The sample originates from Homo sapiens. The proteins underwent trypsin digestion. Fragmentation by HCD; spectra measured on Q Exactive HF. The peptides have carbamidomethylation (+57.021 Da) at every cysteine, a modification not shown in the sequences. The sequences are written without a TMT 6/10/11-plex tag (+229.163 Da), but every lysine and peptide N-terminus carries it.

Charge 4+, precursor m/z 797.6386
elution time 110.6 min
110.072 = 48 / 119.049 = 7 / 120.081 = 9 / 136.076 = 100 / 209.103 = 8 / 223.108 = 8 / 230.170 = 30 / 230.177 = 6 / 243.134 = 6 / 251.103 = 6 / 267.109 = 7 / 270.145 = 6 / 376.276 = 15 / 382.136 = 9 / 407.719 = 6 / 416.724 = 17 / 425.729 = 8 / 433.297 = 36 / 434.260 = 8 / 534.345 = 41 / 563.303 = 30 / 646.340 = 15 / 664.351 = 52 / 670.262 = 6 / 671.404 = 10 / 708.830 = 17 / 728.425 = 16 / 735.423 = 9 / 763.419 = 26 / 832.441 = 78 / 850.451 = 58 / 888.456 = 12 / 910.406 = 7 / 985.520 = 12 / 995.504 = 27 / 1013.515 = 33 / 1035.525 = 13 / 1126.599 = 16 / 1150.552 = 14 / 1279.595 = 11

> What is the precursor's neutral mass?
That works out to 3186.525 Da: (m/z − 1.00728) × 4.

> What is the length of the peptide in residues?
25 residues in total.

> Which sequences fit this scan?
GFETVSYLLEGGSMAHEDFCGHTGK
Confidence: near certain
Alternative assignments: nothing close

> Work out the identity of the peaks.
376.276 y1
433.297 y2
534.345 y3
671.404 y4
728.425 y5
888.456 y6
1035.525 y7
1150.552 y8
1279.595 y9
708.830 y10²⁺
910.406 y15²⁺
434.260 b2
563.303 b3
664.351 b4
763.419 b5
850.451 b6
1013.515 b7
1126.599 b8
646.340 b4-H2O
832.441 b6-H2O
995.504 b7-H2O
735.423 a5
985.520 a7
209.103 int(AH)
223.108 int(SY-CO)
243.134 int(LE)
251.103 int(SY)
267.109 int(HE)
382.136 int(HED)
110.072 imm(H)
120.081 imm(F)
136.076 imm(Y)
230.170 intact tag

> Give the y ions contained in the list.
y1, y2, y3, y4, y5, y6, y7, y8, y9, y10 and y15.